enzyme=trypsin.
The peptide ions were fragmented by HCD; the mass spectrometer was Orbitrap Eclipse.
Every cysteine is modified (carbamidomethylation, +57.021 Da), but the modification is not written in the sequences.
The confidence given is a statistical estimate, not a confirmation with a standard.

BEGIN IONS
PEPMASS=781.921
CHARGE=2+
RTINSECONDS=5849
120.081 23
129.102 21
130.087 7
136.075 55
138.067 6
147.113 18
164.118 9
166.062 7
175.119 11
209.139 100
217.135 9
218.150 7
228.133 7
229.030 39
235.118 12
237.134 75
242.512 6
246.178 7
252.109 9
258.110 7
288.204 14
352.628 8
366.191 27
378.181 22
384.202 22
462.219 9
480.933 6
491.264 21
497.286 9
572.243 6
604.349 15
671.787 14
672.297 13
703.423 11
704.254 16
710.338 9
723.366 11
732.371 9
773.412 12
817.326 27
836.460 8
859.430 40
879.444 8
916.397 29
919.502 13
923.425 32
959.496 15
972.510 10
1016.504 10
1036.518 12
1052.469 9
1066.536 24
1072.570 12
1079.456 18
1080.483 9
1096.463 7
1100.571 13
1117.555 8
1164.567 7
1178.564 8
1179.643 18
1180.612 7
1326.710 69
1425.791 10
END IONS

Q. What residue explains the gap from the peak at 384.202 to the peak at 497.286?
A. The separation is 113.084, consistent with leucine or isoleucine (L/I) at residue mass 113.084.

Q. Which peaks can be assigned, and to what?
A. [(120.08, "immonium F"), (129.10, "y1-H2O+"), (130.09, "y1-NH3+"), (147.11, "y1+"), (209.14, "a2+"), (218.15, "y2+"), (237.13, "b2+"), (366.19, "b3-H2O+"), (378.18, "y3+"), (384.20, "b3+"), (491.26, "y4+"), (497.29, "b4+"), (604.35, "y5+"), (703.42, "y6+"), (773.41, "parent-NH3++"), (919.50, "y8+"), (959.50, "b8+"), (1072.57, "b9+"), (1179.64, "y10+"), (1326.71, "y11+"), (1425.79, "y12+")]

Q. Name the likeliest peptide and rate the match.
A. HVFLFTDVLLCAK (99%)
Probable second peptide in the scan: HNYECLVYVQLPFM[+15.9949]EDLR/3 at m/z 781.37, with y1+ 175.12, b2+ 252.11, y2+ 288.20, b6+ 817.33, b7+ 916.40, y7+ 923.43, y8+ 1036.52, b8+ 1079.46, y9+ 1164.57